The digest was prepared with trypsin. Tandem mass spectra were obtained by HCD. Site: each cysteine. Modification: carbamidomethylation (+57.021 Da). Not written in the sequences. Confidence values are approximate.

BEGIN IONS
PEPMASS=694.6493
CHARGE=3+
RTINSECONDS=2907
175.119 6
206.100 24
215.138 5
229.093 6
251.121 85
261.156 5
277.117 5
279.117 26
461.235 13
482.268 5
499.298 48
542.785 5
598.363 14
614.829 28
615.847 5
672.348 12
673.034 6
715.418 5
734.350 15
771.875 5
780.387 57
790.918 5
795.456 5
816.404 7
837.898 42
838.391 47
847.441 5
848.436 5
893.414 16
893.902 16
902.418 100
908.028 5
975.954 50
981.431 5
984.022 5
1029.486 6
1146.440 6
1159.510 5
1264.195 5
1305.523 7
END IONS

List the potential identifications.
MFEDSEDSCRNLVPVQR
Match probability: 0.99

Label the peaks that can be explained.
mz,ion
902.418,y15(2+)
251.121,a2
780.387,y13(2+)
975.954,y16(2+)
499.298,y4
837.898,y14(2+)
614.829,y10(2+)
279.117,b2
893.902,y15-NH3(2+)
893.414,y15-H2O(2+)
598.363,y5
672.348,y11(2+)
175.119,y1
277.117,internal FE
771.875,y13-NH3(2+)
482.268,y4-NH3